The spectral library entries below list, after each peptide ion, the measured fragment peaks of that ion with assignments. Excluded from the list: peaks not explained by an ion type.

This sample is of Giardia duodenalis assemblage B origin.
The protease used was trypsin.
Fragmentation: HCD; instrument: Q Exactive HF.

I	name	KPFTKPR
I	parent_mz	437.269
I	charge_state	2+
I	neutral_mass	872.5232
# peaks
* 84.081; 100 <imm(K-NH3)>
* 373.221; 51 <b3>
* 745.436; 36 <y6>
* 70.066; 23 <imm(P)>
* 648.382; 20 <y5>
* 428.759; 19 <precursor-NH3²⁺>
* 428.268; 18 <precursor-H2O²⁺>
* 501.315; 15 <y4>
* 175.119; 13 <y1>
* 101.108; 10 <a1>
* 217.133; 9 <internal-PF-CO>
* 226.155; 8 <b2>
* 364.217; 6 <y6-H2O²⁺>
* 324.694; 5 <y5²⁺>
* 272.171; 5 <y2>
* 355.215; 4 <b3-H2O>
* 245.129; 4 <internal-PF>
* 400.266; 3 <y3>
* 209.129; 2 <b2-NH3>
* 112.087; 2 <imm(R-NH3)>
* 346.175; 2 <internal-PFT>
* 120.081; 2 <imm(F)>
* 208.145; 2 <b2-H2O>
* 728.405; 2 <y6-NH3>
* 230.151; 2 <internal-TK>
$$$$
Certainty: confident, 99%

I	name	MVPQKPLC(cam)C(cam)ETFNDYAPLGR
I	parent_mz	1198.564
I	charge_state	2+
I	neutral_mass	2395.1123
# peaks
* 1812.811; 100 <y15>
* 226.118; 97 <internal-PQ>
* 354.213; 79 <internal-PQK>
* 1083.510; 77 <y18²⁺>
* 676.377; 29 <y6>
* 442.277; 29 <y4>
* 970.954; 23 <y16²⁺>
* 1602.665; 10 <y13>
* 198.124; 9 <internal-PQ-CO>
* 203.121; 9 <a2>
* 513.314; 9 <y5>
* 1153.562; 8 <y10>
* 1442.634; 7 <y12>
* 1075.000; 7 <y18-NH3²⁺>
* 906.906; 6 <y15²⁺>
* 1940.909; 6 <y16>
* 905.448; 6 <y8>
* 231.117; 5 <b2>
* 1052.516; 5 <y9>
* 1795.781; 5 <y15-NH3>
* 1715.748; 5 <y14>
* 564.351; 4 <internal-PQKPL>
* 232.141; 4 <y2>
* 175.119; 4 <y1>
* 791.407; 4 <y7>
* 257.161; 4 <internal-QK>
* 1282.611; 4 <y11>
* 724.384; 4 <internal-PQKPLC(cam)>
* 2166.010; 3 <y18>
* 425.249; 3 <y4-NH3>
* 962.438; 3 <y16-NH3²⁺>
* 1720.746; 3 <b14>
* 1190.060; 2 <precursor-NH3²⁺>
* 1074.512; 2 <y18-H2O²⁺>
* 371.175; 2 <internal-PLC(cam)>
* 961.948; 2 <y16-H2O²⁺>
* 1133.047; 2 <y19²⁺>
* 456.227; 2 <b4>
* 453.281; 2 <internal-VPQK>
$$$$
Certainty: confident, 99%

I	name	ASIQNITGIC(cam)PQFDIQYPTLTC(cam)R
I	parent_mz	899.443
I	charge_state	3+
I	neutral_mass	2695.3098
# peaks
* 747.381; 100 <y6>
* 910.443; 55 <y7>
* 1038.502; 40 <y8>
* 1266.612; 25 <y10>
* 488.212; 21 <internal-PQFD>
* 1413.677; 19 <y11>
* 1151.591; 16 <y9>
* 436.195; 14 <y3>
* 627.346; 13 <b6>
* 819.897; 13 <y13²⁺>
* 374.192; 13 <y6²⁺>
* 1638.790; 11 <y13>
* 610.318; 10 <b6-NH3>
* 729.366; 10 <y6-H2O>
* 1021.482; 9 <y8-NH3>
* 549.280; 9 <y4>
* 1058.524; 9 <b10>
* 254.149; 9 <b3-H2O>
* 650.332; 8 <y5>
* 386.150; 8 <internal-C(cam)PQ>
$$$$
Certainty: confident, 99%

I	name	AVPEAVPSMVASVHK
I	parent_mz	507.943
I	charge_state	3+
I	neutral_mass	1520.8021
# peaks
* 143.118; 100 <a2>
* 129.102; 76 <y1-H2O>
* 541.308; 73 <y5>
* 110.072; 73 <imm(H)>
* 298.140; 69 <internal-PEA>
* 147.113; 58 <y1>
* 397.208; 57 <b4>
* 955.501; 53 <y9>
* 640.375; 42 <y6>
* 171.113; 37 <b2>
* 130.086; 32 <y1-NH3>
* 581.294; 29 <internal-PEAVPS>
* 369.215; 29 <a4>
* 284.172; 28 <y2>
* 470.272; 25 <y4>
* 266.161; 17 <y2-H2O>
* 478.249; 13 <y9²⁺>
* 395.205; 10 <internal-ASVH>
* 771.416; 10 <y7>
$$$$
Certainty: confident, 99%

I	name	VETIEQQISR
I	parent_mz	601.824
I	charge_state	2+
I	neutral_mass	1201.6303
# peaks
* 201.123; 100 <a2>
* 229.118; 97 <b2>
* 760.394; 96 <y6>
* 974.525; 82 <y8>
* 86.097; 63 <imm(L/I)>
* 187.144; 49 <internal-TI-CO>
* 631.353; 41 <y5>
* 175.119; 41 <y1>
* 330.166; 33 <b3>
* 873.479; 32 <y7>
* 262.151; 28 <y2>
* 312.156; 27 <b3-H2O>
* 503.294; 18 <y4>
* 101.071; 18 <imm(Q)>
* 102.055; 18 <imm(E)>
* 215.139; 17 <internal-TI>
* 84.045; 17 <imm(E-H2O)>
* 375.235; 15 <y3>
* 213.086; 8 <internal-ET-H2O>
* 425.237; 8 <b4-H2O>
* 592.810; 8 <precursor-H2O²⁺>
* 231.096; 8 <internal-ET>
* 197.127; 7 <internal-TI-H2O>
* 614.320; 7 <y5-NH3>
$$$$
Certainty: fairly confident, 85%
Not ruled out: VETLEQQISR (doubtful, 15%)